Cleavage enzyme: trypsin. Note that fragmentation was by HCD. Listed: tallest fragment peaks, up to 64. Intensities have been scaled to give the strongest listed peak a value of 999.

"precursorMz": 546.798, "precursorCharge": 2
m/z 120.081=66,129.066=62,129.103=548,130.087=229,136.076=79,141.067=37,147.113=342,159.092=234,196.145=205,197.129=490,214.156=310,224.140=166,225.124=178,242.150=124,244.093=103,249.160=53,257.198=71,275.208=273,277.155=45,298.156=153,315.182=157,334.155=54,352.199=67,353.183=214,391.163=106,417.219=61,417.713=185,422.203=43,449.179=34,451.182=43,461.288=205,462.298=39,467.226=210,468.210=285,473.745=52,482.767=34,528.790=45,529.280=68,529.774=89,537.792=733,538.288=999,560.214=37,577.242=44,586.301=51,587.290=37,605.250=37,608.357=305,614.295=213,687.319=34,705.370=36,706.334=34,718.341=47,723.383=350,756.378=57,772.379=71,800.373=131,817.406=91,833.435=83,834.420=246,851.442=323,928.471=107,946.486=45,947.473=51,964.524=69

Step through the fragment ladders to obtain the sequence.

Charge 2+ and m/z 546.798 put the neutral mass of the precursor at 1091.581 Da.

y ions, from the C-terminus, starting at water plus a proton (19.018):
y1 147.113: +128.095 = K
y2 275.208: +128.095 = K
y3 461.288: +186.080 = W
y4 608.357: +147.069 = F
y5 723.383: +115.026 = D
y6 851.442: +128.059 = Q
y7 964.524: +113.082 = L/I
Delta mass, final y ion to intact peptide (MH+): 128.06 = Q

b series from the N-terminal end, starting value H+ (1.007):
b2 242.150: +241.143 = a gap (could be L/I + Q, in either order)
b ion 946.486: +704.336 = a stretch of undetermined residues
(MH+ - H2O) less the final b ion: 128.09 = K

The sequence assigned to this spectrum is QLQDFWKK, and its computed mass is 1091.576 Da. Telling L from I takes more than these masses.

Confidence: very strong, 99%
Explained peaks: immonium F (120.081); y1-H2O (129.103); y1-NH3 (130.087); y1 (147.113); immonium W (159.092); a2 (214.156); b2-H2O (224.140); b2-NH3 (225.124); b2 (242.150); QD internal (244.093); y2-H2O (257.198); y2 (275.208); WK internal (315.182); FW internal (334.155); b3-H2O (352.199); b3-NH3 (353.183); QDF internal (391.163); y6-H2O²⁺ (417.219); y6-NH3²⁺ (417.713); DFW internal (449.179); y3 (461.288); b4-H2O (467.226); b4-NH3 (468.210); b7²⁺ (473.745); y7²⁺ (482.767); precursor-H2O²⁺ (537.792); precursor-NH3²⁺ (538.288); QDFW internal (577.242); y4 (608.357); b5-H2O (614.295); y5-H2O (705.370); y5 (723.383); b6-H2O (800.373); y6-H2O (833.435); y6-NH3 (834.420); y6 (851.442); b7-H2O (928.471); b7 (946.486); y7 (964.524)